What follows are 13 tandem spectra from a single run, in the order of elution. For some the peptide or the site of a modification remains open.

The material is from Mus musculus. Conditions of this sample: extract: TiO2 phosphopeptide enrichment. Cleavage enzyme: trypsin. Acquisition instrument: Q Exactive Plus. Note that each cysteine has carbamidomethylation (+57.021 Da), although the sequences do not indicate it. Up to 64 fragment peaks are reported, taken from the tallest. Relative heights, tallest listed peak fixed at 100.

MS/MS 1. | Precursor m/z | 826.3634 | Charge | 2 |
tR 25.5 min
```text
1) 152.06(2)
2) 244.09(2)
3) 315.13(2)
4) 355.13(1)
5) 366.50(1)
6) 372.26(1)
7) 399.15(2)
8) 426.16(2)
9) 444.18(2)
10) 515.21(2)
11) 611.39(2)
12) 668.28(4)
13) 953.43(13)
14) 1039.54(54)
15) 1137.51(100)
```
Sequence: AEDGAAPSPSSET[Phospho]PKK - low, 45%; else AEDGAAPSPSS[Phospho]ETPKK - very low, 25%; else AEDGAAPSPS[Phospho]SETPKK - very low, 15%
These differ only in where the modification sits.
Assignments under the best match:
```text
1) 152.06(2) [?]
2) 244.09(2) [DGA internal]
3) 315.13(2) [DGAA internal]
4) 355.13(1) [b4-H2O]
5) 366.50(1) [?]
6) 372.26(1) [y3]
7) 399.15(2) [?]
8) 426.16(2) [b5-H2O]
9) 444.18(2) [b5]
10) 515.21(2) [b6]
11) 611.39(2) [?]
12) 668.28(4) [?]
13) 953.43(13) [y8]
14) 1039.54(54) [y10-H3PO4]
15) 1137.51(100) [y10]
```

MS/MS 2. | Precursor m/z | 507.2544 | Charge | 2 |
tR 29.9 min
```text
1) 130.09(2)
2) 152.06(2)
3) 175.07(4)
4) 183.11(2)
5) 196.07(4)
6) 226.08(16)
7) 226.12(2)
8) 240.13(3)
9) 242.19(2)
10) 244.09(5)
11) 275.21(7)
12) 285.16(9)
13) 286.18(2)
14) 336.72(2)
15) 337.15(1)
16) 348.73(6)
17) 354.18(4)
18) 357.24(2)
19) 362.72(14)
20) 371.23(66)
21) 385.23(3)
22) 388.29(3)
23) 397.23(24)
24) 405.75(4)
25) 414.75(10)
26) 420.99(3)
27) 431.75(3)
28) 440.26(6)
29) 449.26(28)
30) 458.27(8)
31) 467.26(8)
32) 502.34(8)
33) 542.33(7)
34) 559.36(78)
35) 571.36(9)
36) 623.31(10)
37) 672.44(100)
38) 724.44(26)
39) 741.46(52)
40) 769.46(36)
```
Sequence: SSS[Phospho]LGNLKK - high, 99%
PTMs: phosphorylation on S3; Molecular formula: C39H73N12O17P; Precursor mass error: -1.2 ppm; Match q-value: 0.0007
Assignments:
```text
1) 130.09(2) [y1-NH3]
2) 152.06(2) [?]
3) 175.07(4) [b2]
4) 183.11(2) [?]
5) 196.07(4) [?]
6) 226.08(16) [?]
7) 226.12(2) [?]
8) 240.13(3) [?]
9) 242.19(2) [LK internal]
10) 244.09(5) [b3-H3PO4]
11) 275.21(7) [y2]
12) 285.16(9) [LGN internal]
13) 286.18(2) [?]
14) 336.72(2) [y6 2+]
15) 337.15(1) [?]
16) 348.73(6) [?]
17) 354.18(4) [?]
18) 357.24(2) [?]
19) 362.72(14) [?]
20) 371.23(66) [y7-H3PO4 2+]
21) 385.23(3) [?]
22) 388.29(3) [y3]
23) 397.23(24) [?]
24) 405.75(4) [?]
25) 414.75(10) [y8-H3PO4 2+]
26) 420.99(3) [?]
27) 431.75(3) [?]
28) 440.26(6) [?]
29) 449.26(28) [?]
30) 458.27(8) [prec-H3PO4 2+]
31) 467.26(8) [?]
32) 502.34(8) [y4]
33) 542.33(7) [y5-NH3]
34) 559.36(78) [y5]
35) 571.36(9) [?]
36) 623.31(10) [?]
37) 672.44(100) [y6]
38) 724.44(26) [?]
39) 741.46(52) [y7-H3PO4]
40) 769.46(36) [?]
```

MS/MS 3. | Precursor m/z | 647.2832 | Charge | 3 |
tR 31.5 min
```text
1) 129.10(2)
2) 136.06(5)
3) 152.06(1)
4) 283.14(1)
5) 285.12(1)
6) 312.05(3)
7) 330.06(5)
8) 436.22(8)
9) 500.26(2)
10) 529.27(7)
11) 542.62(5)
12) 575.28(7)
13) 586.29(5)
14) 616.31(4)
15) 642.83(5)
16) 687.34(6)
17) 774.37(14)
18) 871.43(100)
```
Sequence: SGSS[Phospho]QELDGKPSASPQER - very low, 35%; else SGS[Phospho]SQELDGKPSASPQER - very low, 35%; else S[Phospho]GSSQELDGKPSASPQER - very low, 20%
These differ only in where the modification sits.
Assignments under the best match:
```text
1) 129.10(2) [?]
2) 136.06(5) [?]
3) 152.06(1) [?]
4) 283.14(1) [?]
5) 285.12(1) [?]
6) 312.05(3) [?]
7) 330.06(5) [?]
8) 436.22(8) [y8 2+]
9) 500.26(2) [y9 2+]
10) 529.27(7) [y4]
11) 542.62(5) [?]
12) 575.28(7) [?]
13) 586.29(5) [y11 2+]
14) 616.31(4) [y5]
15) 642.83(5) [y12 2+]
16) 687.34(6) [y6]
17) 774.37(14) [y7]
18) 871.43(100) [y8]
```

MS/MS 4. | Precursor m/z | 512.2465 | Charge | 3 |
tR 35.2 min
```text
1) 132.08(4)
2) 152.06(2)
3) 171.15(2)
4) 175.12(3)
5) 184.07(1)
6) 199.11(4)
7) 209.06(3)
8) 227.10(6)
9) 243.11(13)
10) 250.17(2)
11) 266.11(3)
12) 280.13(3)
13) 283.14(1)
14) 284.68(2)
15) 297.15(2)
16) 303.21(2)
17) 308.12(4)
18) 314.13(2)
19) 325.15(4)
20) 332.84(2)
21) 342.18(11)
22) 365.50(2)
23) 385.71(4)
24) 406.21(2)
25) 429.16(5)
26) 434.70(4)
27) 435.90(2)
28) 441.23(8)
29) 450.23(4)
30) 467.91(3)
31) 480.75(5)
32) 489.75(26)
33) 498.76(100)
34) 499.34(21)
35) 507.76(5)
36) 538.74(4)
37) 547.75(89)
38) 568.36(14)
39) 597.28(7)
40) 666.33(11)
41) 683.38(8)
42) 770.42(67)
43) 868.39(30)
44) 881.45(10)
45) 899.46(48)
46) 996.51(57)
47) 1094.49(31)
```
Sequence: NQVVPESDS[Phospho]PVKR - high, 99%
PTMs: phosphorylation on S9; Molecular formula: C61H104N19O25P; Precursor mass error: -0.8 ppm; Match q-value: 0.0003
Assignments:
```text
1) 132.08(4) [?]
2) 152.06(2) [?]
3) 171.15(2) [?]
4) 175.12(3) [y1]
5) 184.07(1) [?]
6) 199.11(4) [PE-CO internal]
7) 209.06(3) [?]
8) 227.10(6) [PE internal]
9) 243.11(13) [b2]
10) 250.17(2) [y4 2+]
11) 266.11(3) [?]
12) 280.13(3) [?]
13) 283.14(1) [?]
14) 284.68(2) [y5-H3PO4 2+]
15) 297.15(2) [?]
16) 303.21(2) [y2]
17) 308.12(4) [?]
18) 314.13(2) [PES internal]
19) 325.15(4) [b3-NH3]
20) 332.84(2) [?]
21) 342.18(11) [b3]
22) 365.50(2) [?]
23) 385.71(4) [y7-H3PO4 2+]
24) 406.21(2) [?]
25) 429.16(5) [PESD internal]
26) 434.70(4) [y7 2+]
27) 435.90(2) [?]
28) 441.23(8) [?]
29) 450.23(4) [y8-H3PO4 2+]
30) 467.91(3) [?]
31) 480.75(5) [?]
32) 489.75(26) [?]
33) 498.76(100) [y9-H3PO4 2+]
34) 499.34(21) [y4]
35) 507.76(5) [?]
36) 538.74(4) [y9-H2O 2+]
37) 547.75(89) [y9 2+]
38) 568.36(14) [y5-H3PO4]
39) 597.28(7) [y10 2+]
40) 666.33(11) [y5]
41) 683.38(8) [y6-H3PO4]
42) 770.42(67) [y7-H3PO4]
43) 868.39(30) [y7]
44) 881.45(10) [?]
45) 899.46(48) [y8-H3PO4]
46) 996.51(57) [y9-H3PO4]
47) 1094.49(31) [y9]
```

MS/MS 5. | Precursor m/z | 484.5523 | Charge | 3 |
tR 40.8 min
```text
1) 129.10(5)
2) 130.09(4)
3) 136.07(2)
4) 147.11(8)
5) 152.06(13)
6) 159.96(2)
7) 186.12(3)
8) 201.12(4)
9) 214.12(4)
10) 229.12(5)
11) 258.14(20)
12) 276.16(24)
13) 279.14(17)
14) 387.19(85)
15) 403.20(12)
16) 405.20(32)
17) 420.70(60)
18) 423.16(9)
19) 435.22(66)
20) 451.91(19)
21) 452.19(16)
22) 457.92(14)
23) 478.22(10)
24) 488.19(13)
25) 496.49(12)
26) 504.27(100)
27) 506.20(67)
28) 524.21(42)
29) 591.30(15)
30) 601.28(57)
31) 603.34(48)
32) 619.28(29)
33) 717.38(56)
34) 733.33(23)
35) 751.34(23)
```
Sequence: S[Phospho]SHETLNVVEEK - low, 55%; else SS[Phospho]HETLNVVEEK - very low, 35%; else SSHET[Phospho]LNVVEEK - very low, 5%
These differ only in where the modification sits.
Assignments under the best match:
```text
1) 129.10(5) [?]
2) 130.09(4) [y1-NH3]
3) 136.07(2) [?]
4) 147.11(8) [y1]
5) 152.06(13) [?]
6) 159.96(2) [?]
7) 186.12(3) [NV-CO internal]
8) 201.12(4) [VE-CO internal]
9) 214.12(4) [NV internal]
10) 229.12(5) [VE internal]
11) 258.14(20) [y2-H2O]
12) 276.16(24) [y2]
13) 279.14(17) [?]
14) 387.19(85) [y3-H2O]
15) 403.20(12) [?]
16) 405.20(32) [y3]
17) 420.70(60) [?]
18) 423.16(9) [b4-H3PO4]
19) 435.22(66) [?]
20) 451.91(19) [?]
21) 452.19(16) [?]
22) 457.92(14) [?]
23) 478.22(10) [?]
24) 488.19(13) [?]
25) 496.49(12) [?]
26) 504.27(100) [y4]
27) 506.20(67) [?]
28) 524.21(42) [b5-H3PO4]
29) 591.30(15) [?]
30) 601.28(57) [?]
31) 603.34(48) [y5]
32) 619.28(29) [?]
33) 717.38(56) [y6]
34) 733.33(23) [?]
35) 751.34(23) [b7-H3PO4]
```

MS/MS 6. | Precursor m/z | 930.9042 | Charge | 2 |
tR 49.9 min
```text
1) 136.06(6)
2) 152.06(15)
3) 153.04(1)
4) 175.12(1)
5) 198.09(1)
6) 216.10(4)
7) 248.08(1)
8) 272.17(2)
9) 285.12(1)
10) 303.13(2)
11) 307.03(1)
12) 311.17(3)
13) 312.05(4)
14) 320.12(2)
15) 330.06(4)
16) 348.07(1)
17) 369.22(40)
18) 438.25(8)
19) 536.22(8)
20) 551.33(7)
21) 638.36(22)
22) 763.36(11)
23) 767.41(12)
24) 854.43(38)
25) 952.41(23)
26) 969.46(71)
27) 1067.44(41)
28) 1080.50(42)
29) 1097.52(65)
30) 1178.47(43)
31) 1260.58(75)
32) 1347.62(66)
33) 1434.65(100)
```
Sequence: LSQSSYQDSESLS[Phospho]PPR - high, 99%
PTMs: phosphorylation on S13; Molecular formula: C74H118N21O33P; Precursor mass error: -0.0 ppm; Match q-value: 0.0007
Assignments:
```text
1) 136.06(6) [?]
2) 152.06(15) [?]
3) 153.04(1) [?]
4) 175.12(1) [y1]
5) 198.09(1) [SQ-H2O internal]
6) 216.10(4) [SQ internal]
7) 248.08(1) [?]
8) 272.17(2) [y2]
9) 285.12(1) [SQS-H2O internal]
10) 303.13(2) [SQS internal]
11) 307.03(1) [?]
12) 311.17(3) [b3-H2O]
13) 312.05(4) [?]
14) 320.12(2) [?]
15) 330.06(4) [?]
16) 348.07(1) [?]
17) 369.22(40) [y3]
18) 438.25(8) [y4-H3PO4]
19) 536.22(8) [y4]
20) 551.33(7) [y5-H3PO4]
21) 638.36(22) [y6-H3PO4]
22) 763.36(11) [?]
23) 767.41(12) [y7-H3PO4]
24) 854.43(38) [y8-H3PO4]
25) 952.41(23) [y8]
26) 969.46(71) [y9-H3PO4]
27) 1067.44(41) [y9]
28) 1080.50(42) [?]
29) 1097.52(65) [y10-H3PO4]
30) 1178.47(43) [y10-NH3]
31) 1260.58(75) [y11-H3PO4]
32) 1347.62(66) [y12-H3PO4]
33) 1434.65(100) [y13-H3PO4]
```

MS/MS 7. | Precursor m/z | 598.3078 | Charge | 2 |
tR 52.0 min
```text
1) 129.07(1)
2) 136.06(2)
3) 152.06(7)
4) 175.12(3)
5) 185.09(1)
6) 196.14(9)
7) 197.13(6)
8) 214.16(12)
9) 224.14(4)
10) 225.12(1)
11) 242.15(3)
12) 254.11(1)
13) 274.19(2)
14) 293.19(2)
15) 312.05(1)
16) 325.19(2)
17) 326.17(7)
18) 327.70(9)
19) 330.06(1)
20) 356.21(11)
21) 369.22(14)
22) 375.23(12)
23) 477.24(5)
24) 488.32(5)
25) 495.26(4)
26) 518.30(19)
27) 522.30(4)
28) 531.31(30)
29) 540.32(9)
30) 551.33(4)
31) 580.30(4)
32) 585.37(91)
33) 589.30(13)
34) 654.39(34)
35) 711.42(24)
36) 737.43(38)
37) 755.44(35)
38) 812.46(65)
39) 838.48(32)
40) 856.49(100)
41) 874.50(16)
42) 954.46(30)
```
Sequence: QITTS[Phospho]PITVR - high, 99%
PTMs: phosphorylation on S5; Molecular formula: C48H87N14O19P; Precursor mass error: +0.1 ppm
Assignments:
```text
1) 129.07(1) [?]
2) 136.06(2) [?]
3) 152.06(7) [?]
4) 175.12(3) [y1]
5) 185.09(1) [?]
6) 196.14(9) [?]
7) 197.13(6) [?]
8) 214.16(12) [a2]
9) 224.14(4) [b2-H2O]
10) 225.12(1) [b2-NH3]
11) 242.15(3) [b2]
12) 254.11(1) [?]
13) 274.19(2) [y2]
14) 293.19(2) [y5 2+]
15) 312.05(1) [?]
16) 325.19(2) [b3-H2O]
17) 326.17(7) [b3-NH3]
18) 327.70(9) [y6-H3PO4 2+]
19) 330.06(1) [?]
20) 356.21(11) [?]
21) 369.22(14) [?]
22) 375.23(12) [y3]
23) 477.24(5) [?]
24) 488.32(5) [y4]
25) 495.26(4) [?]
26) 518.30(19) [?]
27) 522.30(4) [?]
28) 531.31(30) [?]
29) 540.32(9) [?]
30) 551.33(4) [?]
31) 580.30(4) [?]
32) 585.37(91) [y5]
33) 589.30(13) [prec-H2O 2+]
34) 654.39(34) [y6-H3PO4]
35) 711.42(24) [?]
36) 737.43(38) [?]
37) 755.44(35) [y7-H3PO4]
38) 812.46(65) [?]
39) 838.48(32) [?]
40) 856.49(100) [y8-H3PO4]
41) 874.50(16) [?]
42) 954.46(30) [y8]
```

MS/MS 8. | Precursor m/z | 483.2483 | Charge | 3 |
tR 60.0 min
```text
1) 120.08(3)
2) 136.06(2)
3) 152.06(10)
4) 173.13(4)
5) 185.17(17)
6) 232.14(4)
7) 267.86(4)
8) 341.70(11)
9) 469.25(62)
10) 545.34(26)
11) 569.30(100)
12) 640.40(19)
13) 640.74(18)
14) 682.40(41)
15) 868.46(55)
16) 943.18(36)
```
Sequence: VISLS[Phospho]GEHSIIGR - medium, 75%; else VIS[Phospho]LSGEHSIIGR - very low, 25%
These differ only in where the modification sits.
Assignments under the best match:
```text
1) 120.08(3) [?]
2) 136.06(2) [?]
3) 152.06(10) [?]
4) 173.13(4) [?]
5) 185.17(17) [a2]
6) 232.14(4) [y2]
7) 267.86(4) [?]
8) 341.70(11) [y6 2+]
9) 469.25(62) [y9-H3PO4 2+]
10) 545.34(26) [y5]
11) 569.30(100) [y11-H3PO4 2+]
12) 640.40(19) [?]
13) 640.74(18) [?]
14) 682.40(41) [y6]
15) 868.46(55) [y8]
16) 943.18(36) [?]
```

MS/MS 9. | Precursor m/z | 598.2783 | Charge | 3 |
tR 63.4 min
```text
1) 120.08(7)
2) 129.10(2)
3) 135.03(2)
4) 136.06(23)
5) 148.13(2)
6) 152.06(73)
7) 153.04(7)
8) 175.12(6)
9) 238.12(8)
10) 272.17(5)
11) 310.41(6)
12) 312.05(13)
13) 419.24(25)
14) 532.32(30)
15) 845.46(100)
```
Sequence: HS[Phospho]LECIQANQIFPR - fairly high, 90%
PTMs: phosphorylation on S2; Molecular formula: C74H118N23O25PS; Precursor mass error: +0.2 ppm; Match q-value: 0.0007
Assignments:
```text
1) 120.08(7) [immonium F]
2) 129.10(2) [?]
3) 135.03(2) [?]
4) 136.06(23) [?]
5) 148.13(2) [?]
6) 152.06(73) [?]
7) 153.04(7) [?]
8) 175.12(6) [y1]
9) 238.12(8) [?]
10) 272.17(5) [y2]
11) 310.41(6) [?]
12) 312.05(13) [?]
13) 419.24(25) [y3]
14) 532.32(30) [y4]
15) 845.46(100) [y7]
```

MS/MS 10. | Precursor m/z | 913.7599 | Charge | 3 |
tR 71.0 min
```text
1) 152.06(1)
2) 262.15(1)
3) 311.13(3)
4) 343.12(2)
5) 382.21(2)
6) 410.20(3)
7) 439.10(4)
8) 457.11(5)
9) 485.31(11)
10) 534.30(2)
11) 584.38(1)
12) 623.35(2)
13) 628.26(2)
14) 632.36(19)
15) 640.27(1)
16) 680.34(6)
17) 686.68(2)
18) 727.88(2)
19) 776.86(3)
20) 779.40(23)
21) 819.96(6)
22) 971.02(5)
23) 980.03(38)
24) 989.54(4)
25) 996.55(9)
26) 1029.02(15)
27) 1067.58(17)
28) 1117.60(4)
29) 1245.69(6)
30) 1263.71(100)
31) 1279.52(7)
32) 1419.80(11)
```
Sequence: DSAS[Phospho]PSTSSFCLGVPVATSSHVPIQK - low, 55%; else DS[Phospho]ASPSTSSFCLGVPVATSSHVPIQK - very low, 10%; else DSASPS[Phospho]TSSFCLGVPVATSSHVPIQK - very low, 5%; else DSASPSTSS[Phospho]FCLGVPVATSSHVPIQK - very low, 5%
These differ only in where the modification sits.
Assignments under the best match:
```text
1) 152.06(1) [?]
2) 262.15(1) [?]
3) 311.13(3) [?]
4) 343.12(2) [b4-H3PO4]
5) 382.21(2) [?]
6) 410.20(3) [?]
7) 439.10(4) [?]
8) 457.11(5) [?]
9) 485.31(11) [y4]
10) 534.30(2) [y10 2+]
11) 584.38(1) [y5]
12) 623.35(2) [y12-H2O 2+]
13) 628.26(2) [b7-H3PO4]
14) 632.36(19) [y12 2+]
15) 640.27(1) [?]
16) 680.34(6) [?]
17) 686.68(2) [?]
18) 727.88(2) [?]
19) 776.86(3) [?]
20) 779.40(23) [?]
21) 819.96(6) [?]
22) 971.02(5) [?]
23) 980.03(38) [?]
24) 989.54(4) [?]
25) 996.55(9) [y9]
26) 1029.02(15) [?]
27) 1067.58(17) [y10]
28) 1117.60(4) [?]
29) 1245.69(6) [y12-H2O]
30) 1263.71(100) [y12]
31) 1279.52(7) [b13-H3PO4]
32) 1419.80(11) [y14]
```

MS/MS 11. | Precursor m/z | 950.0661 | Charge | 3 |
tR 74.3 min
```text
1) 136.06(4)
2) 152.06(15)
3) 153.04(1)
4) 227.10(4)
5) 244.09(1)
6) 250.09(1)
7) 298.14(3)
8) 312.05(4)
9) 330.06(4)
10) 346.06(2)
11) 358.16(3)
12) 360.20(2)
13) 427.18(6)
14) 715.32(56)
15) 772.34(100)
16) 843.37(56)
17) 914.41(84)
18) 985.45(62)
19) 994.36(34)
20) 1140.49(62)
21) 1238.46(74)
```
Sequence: RFS[Phospho]FCFSPEPEAEAQAAAGPGPCER - low, 50%; else RFSFCFS[Phospho]PEPEAEAQAAAGPGPCER - low, 40%
These differ only in where the modification sits.
Assignments under the best match:
```text
1) 136.06(4) [?]
2) 152.06(15) [?]
3) 153.04(1) [?]
4) 227.10(4) [PE internal]
5) 244.09(1) [?]
6) 250.09(1) [?]
7) 298.14(3) [PEA internal]
8) 312.05(4) [?]
9) 330.06(4) [?]
10) 346.06(2) [?]
11) 358.16(3) [y6 2+]
12) 360.20(2) [?]
13) 427.18(6) [EPEA internal]
14) 715.32(56) [y6]
15) 772.34(100) [y7]
16) 843.37(56) [y8]
17) 914.41(84) [y9]
18) 985.45(62) [y10]
19) 994.36(34) [b7-H2O]
20) 1140.49(62) [b9-H3PO4]
21) 1238.46(74) [b9]
```

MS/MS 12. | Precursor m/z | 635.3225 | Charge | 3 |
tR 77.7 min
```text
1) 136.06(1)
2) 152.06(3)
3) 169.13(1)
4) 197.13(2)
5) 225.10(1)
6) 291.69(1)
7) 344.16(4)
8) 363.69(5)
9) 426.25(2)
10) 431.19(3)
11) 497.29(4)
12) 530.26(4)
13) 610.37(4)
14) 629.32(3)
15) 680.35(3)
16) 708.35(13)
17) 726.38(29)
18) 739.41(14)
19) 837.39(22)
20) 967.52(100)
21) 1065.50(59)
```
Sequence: SRLS[Phospho]AIEIDIPVVSHST - medium, 70%; else S[Phospho]RLSAIEIDIPVVSHST - very low, 30%
These differ only in where the modification sits.
Assignments under the best match:
```text
1) 136.06(1) [?]
2) 152.06(3) [?]
3) 169.13(1) [PV-CO internal]
4) 197.13(2) [PV internal]
5) 225.10(1) [SH internal]
6) 291.69(1) [?]
7) 344.16(4) [y3]
8) 363.69(5) [y7 2+]
9) 426.25(2) [b4-H3PO4]
10) 431.19(3) [y4]
11) 497.29(4) [b5-H3PO4]
12) 530.26(4) [y5]
13) 610.37(4) [b6-H3PO4]
14) 629.32(3) [y6]
15) 680.35(3) [a6]
16) 708.35(13) [b6]
17) 726.38(29) [y7]
18) 739.41(14) [b7-H3PO4]
19) 837.39(22) [b7]
20) 967.52(100) [b9-H3PO4]
21) 1065.50(59) [b9]
```

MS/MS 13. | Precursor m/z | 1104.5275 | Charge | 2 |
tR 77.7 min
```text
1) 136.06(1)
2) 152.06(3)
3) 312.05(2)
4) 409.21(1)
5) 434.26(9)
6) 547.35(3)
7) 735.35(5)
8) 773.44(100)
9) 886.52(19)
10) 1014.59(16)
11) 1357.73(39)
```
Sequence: ATS[Phospho]PSNNVDEVQIPEISLSK - medium, 70%; else ATSPS[Phospho]NNVDEVQIPEISLSK - very low, 10%; else AT[Phospho]SPSNNVDEVQIPEISLSK - very low, 10%
These differ only in where the modification sits.
Assignments under the best match:
```text
1) 136.06(1) [?]
2) 152.06(3) [?]
3) 312.05(2) [?]
4) 409.21(1) [?]
5) 434.26(9) [y4]
6) 547.35(3) [y5]
7) 735.35(5) [?]
8) 773.44(100) [y7]
9) 886.52(19) [y8]
10) 1014.59(16) [y9]
11) 1357.73(39) [y12]
```